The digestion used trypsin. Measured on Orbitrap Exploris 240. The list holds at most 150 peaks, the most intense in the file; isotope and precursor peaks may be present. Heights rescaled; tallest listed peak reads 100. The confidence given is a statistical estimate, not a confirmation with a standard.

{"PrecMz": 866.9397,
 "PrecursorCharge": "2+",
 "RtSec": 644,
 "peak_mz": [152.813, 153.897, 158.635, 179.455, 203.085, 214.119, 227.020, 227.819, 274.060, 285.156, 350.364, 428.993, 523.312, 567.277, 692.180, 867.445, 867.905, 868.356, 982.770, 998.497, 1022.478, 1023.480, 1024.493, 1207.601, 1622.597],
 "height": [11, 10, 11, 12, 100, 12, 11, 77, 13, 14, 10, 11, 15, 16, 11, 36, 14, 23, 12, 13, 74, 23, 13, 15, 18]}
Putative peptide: VNAEIALPGSDVEYQK 0.90
Mods: none; Chemical formula: C76H121N19O27; Matched intensity: 27%; Bonds covered: 4 of 15; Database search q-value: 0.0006; Measured neutral mass: 1731.865 Da; Residues whose order the peaks leave open: V1-N2, E4-L7, P8-V12, E13-K16
Matched peaks: 214.119 b2 | 285.156 b3 | 567.277 y4 | 1022.478 y9 | 1023.480 y9 13C | 1024.493 y9 13C2